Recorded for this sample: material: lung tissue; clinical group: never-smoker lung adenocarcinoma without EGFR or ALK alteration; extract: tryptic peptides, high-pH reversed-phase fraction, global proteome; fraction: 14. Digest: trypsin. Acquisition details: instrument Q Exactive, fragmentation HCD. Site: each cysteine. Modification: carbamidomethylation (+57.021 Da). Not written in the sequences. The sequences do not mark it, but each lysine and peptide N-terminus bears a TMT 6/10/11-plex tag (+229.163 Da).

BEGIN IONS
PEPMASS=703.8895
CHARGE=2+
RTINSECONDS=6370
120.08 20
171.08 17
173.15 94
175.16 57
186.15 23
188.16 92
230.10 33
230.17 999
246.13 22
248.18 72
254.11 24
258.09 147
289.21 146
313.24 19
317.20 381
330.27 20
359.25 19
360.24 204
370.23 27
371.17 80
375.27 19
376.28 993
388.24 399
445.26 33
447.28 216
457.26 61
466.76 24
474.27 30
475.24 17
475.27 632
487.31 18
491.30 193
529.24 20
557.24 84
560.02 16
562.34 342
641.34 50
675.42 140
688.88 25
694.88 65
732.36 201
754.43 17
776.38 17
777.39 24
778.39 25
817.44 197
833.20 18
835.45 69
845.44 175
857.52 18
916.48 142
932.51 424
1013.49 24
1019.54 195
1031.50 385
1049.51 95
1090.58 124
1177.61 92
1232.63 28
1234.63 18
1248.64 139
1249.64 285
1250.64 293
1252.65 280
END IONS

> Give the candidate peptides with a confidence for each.
#1 SASPCIADK, 99%

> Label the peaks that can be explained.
{"230.10": "PC-CO internal", "230.17": "cleaved tag", "258.09": "PC internal", "289.21": "a(1)", "317.20": "b(1)", "359.25": "y(1)-NH3", "360.24": "a(2)", "370.23": "b(2)-H2O", "371.17": "PCI internal", "376.28": "y(1)", "388.24": "b(2)", "447.28": "a(3)", "457.26": "b(3)-H2O", "466.76": "y(6)²⁺", "474.27": "y(2)-NH3", "475.27": "b(3)", "491.30": "y(2)", "557.24": "PCIAD internal", "562.34": "y(3)", "675.42": "y(4)", "694.88": "p-H2O²⁺", "732.36": "b(5)", "817.44": "y(5)-H2O", "835.45": "y(5)", "845.44": "b(6)", "916.48": "b(7)", "932.51": "y(6)", "1013.49": "b(8)-H2O", "1019.54": "y(7)", "1031.50": "b(8)", "1090.58": "y(8)"}

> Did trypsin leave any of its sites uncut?
Zero.